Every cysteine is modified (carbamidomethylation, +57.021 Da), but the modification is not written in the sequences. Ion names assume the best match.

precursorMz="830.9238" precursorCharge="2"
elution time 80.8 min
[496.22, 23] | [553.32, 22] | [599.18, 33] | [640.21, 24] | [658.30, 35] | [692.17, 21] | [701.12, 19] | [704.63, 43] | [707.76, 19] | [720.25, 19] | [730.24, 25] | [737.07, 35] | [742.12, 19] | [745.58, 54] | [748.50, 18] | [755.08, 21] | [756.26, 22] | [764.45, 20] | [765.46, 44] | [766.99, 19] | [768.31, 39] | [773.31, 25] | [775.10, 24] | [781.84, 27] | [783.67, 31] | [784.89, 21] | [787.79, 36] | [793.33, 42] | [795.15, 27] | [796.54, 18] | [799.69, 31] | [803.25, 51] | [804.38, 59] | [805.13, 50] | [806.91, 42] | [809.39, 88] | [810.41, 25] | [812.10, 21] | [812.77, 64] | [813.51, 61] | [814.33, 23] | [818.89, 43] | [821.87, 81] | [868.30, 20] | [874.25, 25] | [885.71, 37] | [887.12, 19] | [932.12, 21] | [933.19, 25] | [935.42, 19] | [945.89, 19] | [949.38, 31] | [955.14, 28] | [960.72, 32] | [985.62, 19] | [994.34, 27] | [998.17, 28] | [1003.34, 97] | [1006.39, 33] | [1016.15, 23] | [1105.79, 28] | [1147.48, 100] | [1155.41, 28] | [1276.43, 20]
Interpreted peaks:
  692.17 y5
  793.33 y6
  1003.34 y8
  1147.48 y10
  1276.43 y11
  658.30 b7
  868.30 b9
  1155.41 b11
  496.22 b5-H2O
  553.32 b6-H2O
  640.21 b7-H2O
  821.87 parent-H2O++
Likeliest peptide: GLLTEGSPLTWEETK
Confidence in the match: 0.99
Other possibilities: -
Elemental formula: C74H117N17O26 | Calculated mass: 1659.8356 Da | Precursor error: -1.5 ppm | Cleavages seen: 6 of 14 | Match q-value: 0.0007 | Measured neutral mass: 1659.833 Da | Residues the ladder does not order: G1-T4, G6-S7, P8-L9, E12-K15

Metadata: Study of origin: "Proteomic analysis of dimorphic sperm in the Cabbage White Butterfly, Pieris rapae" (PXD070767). The biological source of the sample is Pieris rapae rapae. Sample conditions: health: wild-caught adult male. Proteins were cut into peptides with trypsin. The instrument in this experiment was Orbitrap Fusion Lumos; ions were fragmented by CID. Fragment masses are of low resolution, good to about 0.5 m/z.